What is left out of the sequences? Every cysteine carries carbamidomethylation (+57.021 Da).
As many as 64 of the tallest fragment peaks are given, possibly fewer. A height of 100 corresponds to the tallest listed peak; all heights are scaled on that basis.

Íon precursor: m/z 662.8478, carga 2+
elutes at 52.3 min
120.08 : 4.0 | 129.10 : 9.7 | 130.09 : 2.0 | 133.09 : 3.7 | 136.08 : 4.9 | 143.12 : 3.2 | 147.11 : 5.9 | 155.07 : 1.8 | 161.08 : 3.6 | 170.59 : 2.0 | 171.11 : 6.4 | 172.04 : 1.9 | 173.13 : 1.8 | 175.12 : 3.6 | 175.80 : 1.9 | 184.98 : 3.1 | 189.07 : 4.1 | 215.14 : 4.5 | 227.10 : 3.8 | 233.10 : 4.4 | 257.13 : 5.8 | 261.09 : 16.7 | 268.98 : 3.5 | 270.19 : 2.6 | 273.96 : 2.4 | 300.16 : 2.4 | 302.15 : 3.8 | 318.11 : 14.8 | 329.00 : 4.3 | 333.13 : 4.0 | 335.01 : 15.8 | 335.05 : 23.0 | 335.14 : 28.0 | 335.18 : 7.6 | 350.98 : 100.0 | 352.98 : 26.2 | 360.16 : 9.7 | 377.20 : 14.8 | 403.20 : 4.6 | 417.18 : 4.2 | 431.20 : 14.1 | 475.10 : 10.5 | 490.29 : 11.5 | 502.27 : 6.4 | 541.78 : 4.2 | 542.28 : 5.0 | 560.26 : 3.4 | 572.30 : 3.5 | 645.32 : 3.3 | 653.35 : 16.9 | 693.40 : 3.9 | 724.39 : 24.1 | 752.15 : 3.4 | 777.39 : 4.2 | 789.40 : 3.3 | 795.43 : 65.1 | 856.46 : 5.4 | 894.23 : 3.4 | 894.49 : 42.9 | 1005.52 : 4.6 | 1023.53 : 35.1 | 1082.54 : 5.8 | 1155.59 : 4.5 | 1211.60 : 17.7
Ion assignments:
  147.11 y1
  377.20 y3
  490.29 y4
  653.35 y5
  724.39 y6
  795.43 y7
  894.49 y8
  1023.53 y9
  1211.60 y11
  171.11 b2
  302.15 b3
  431.20 b4
  129.10 y1-H2O
  130.09 y1-NH3
  1005.52 y9-H2O
  143.12 a2
  403.20 a4
  161.08 int. GM-CO
  189.07 int. GM
  215.14 int. LT
  233.10 int. ME-CO
  261.09 int. ME
  318.11 int. GME
  360.16 int. MEV
  417.18 int. GMEV
  136.08 immonium Y
Candidate sequences:
- LGMEVAAYLTEK 0.99
Monoisotopic mass: 1323.6744 Da
Error: +5.0 ppm
Bond coverage: 10 of 11
From protein: Apoptosis-inducing factor 3 (AIFM3, Q96NN9)
Location: 343-354
Taxon: Homo sapiens
Measured neutral mass: 1323.681 Da
Residues the ladder does not order: T10-E11

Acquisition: Organism: Homo sapiens. Peptide fragmentation: HCD.